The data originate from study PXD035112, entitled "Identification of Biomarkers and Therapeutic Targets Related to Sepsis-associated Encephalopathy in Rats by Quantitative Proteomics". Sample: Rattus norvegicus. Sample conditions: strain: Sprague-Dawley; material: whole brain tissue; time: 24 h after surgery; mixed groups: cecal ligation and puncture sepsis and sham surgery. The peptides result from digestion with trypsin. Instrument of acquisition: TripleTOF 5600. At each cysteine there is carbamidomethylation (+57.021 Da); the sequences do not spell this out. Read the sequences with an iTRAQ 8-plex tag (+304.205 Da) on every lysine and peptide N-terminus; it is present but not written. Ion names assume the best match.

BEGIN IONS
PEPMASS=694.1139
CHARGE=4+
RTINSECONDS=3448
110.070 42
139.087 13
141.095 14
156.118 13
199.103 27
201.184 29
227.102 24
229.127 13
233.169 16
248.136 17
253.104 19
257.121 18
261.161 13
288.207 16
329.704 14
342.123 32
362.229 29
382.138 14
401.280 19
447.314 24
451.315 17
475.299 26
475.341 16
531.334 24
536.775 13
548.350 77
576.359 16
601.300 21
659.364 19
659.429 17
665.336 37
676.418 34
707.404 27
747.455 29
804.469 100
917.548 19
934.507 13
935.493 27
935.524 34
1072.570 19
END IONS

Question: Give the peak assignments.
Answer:
- y2, 288.207
- y3, 401.280
- y4, 548.350
- y5, 676.418
- y6, 747.455
- y7, 804.469
- y8, 917.548
- b1, 362.229
- b3, 576.359
- b4, 707.404
- b6, 935.524
- b7, 1072.570
- b8^2+, 601.300
- b9^2+, 665.336
- y4-NH3, 531.334
- a2, 447.314
- int(PE), 227.102
- int(GAQ), 257.121
- imm. H, 110.070

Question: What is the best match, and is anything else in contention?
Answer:
1. GLTMLDHEQVSPEDLGAQFLIR (99%)